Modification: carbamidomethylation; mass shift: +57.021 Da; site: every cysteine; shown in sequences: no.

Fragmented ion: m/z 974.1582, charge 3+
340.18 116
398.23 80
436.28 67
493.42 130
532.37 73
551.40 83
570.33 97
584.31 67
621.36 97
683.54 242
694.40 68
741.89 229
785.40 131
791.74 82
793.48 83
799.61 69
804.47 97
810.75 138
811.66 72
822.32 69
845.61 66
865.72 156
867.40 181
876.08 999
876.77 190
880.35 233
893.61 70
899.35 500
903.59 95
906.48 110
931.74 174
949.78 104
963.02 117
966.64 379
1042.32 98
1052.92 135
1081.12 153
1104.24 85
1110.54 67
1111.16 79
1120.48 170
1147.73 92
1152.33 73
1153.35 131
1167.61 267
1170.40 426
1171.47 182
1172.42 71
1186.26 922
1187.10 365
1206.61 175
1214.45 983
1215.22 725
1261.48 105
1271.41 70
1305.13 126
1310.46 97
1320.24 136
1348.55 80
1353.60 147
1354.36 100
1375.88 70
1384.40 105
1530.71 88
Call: GPAGPIGPP[+15.9949]GPAGQPGDKGEGGSP[+15.9949]GLP[+15.9949]GIAGPR
Confidence: 70%
Peaks accounted for: 493.42 = b6 or b12^2, 532.37 = b7-18, 570.33 = y6, 683.54 = y7, 741.89 = y16^2, 876.08 = y19^2, 880.35 = y29^3, 899.35 = y30^3, 966.64 = y10, 1052.92 = y23^2, 1081.12 = y24^2, 1167.61 = y13, 1170.40 = b14, 1171.47 = b14 isotope, 1186.26 = y26^2, 1214.45 = y27^2, 1261.48 = b29^2, 1271.41 = y28^2, 1348.55 = y30^2, 1353.60 = y15

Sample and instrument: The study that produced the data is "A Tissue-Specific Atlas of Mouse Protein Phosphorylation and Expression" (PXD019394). Sample organism: Mus musculus. The sample: run type: fraction series; material: testis; extract: phosphopeptides, SCX-IMAC enrichment; fraction: 9. Enzyme used for proteolysis: trypsin. Mass spectrometer LTQ Orbitrap, fragmentation CID. Low-resolution MS/MS; allow 0.5 m/z on fragment masses.